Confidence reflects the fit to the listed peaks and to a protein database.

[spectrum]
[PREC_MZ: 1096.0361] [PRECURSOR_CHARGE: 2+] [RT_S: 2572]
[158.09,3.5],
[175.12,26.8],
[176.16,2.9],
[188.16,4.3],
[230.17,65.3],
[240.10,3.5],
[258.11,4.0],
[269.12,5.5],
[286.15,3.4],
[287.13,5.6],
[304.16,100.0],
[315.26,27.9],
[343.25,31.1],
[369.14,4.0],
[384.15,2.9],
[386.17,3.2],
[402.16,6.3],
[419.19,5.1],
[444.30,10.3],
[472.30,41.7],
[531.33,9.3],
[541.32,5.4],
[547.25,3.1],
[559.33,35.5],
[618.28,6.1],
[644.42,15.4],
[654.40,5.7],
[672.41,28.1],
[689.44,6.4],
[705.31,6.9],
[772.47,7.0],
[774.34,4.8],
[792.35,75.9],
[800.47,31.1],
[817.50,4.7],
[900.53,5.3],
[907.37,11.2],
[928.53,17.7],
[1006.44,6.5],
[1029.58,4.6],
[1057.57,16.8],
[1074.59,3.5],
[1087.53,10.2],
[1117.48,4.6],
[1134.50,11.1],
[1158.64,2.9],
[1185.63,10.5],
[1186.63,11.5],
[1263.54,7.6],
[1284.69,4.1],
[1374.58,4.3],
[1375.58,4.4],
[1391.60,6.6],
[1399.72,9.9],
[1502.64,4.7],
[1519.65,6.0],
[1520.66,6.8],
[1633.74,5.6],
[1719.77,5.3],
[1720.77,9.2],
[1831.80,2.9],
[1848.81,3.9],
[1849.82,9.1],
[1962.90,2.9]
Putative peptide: (+229.16)-IESLQQEQVDSSAQDER [0.99]
Theoretical neutral mass: 2190.0603 Da
Share of listed intensity explained: 93%
Protein: Golgin-245 (Golgin245, Q9W1R3)
Protein positions: 853-869
Organism: Drosophila melanogaster
Measured neutral mass: 2190.058 Da
Order not fixed by the main ion series: none
Peak identities:
  158.09 y1-NH3
  175.12 y1
  230.17 whole tag
  240.10 QE-H2O internal
  258.11 QE internal
  286.15 y2-H2O
  287.13 y2-NH3
  304.16 y2
  315.26 a1
  343.25 b1
  386.17 QQE internal
  402.16 y3-NH3
  419.19 y3
  444.30 a2
  472.30 b2
  531.33 a3
  541.32 b3-H2O
  547.25 y4
  559.33 b3
  618.28 y5
  644.42 a4
  654.40 b4-H2O
  672.41 b4
  705.31 y6
  772.47 a5
  774.34 y7-H2O
  792.35 y7
  800.47 b5
  900.53 a6
  907.37 y8
  928.53 b6
  1006.44 y9
  1029.58 a7
  1057.57 b7
  1087.53 precursor-NH3²⁺
  1117.48 y10-NH3
  1134.50 y10
  1185.63 b8
  1186.63 b8 isotope
  1263.54 y11
  1284.69 b9
  1374.58 y12-NH3
  1375.58 y12-NH3 isotope
  1391.60 y12
  1399.72 b10
  1502.64 y13-NH3
  1519.65 y13
  1520.66 y13 isotope
  1719.77 y15
  1720.77 y15 isotope
  1831.80 y16-NH3
  1848.81 y16

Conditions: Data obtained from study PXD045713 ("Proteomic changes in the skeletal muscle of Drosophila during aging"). The sample material stems from Drosophila melanogaster. The digest was prepared with trypsin. The measurements used Orbitrap Fusion as the mass spectrometer and HCD for fragmentation.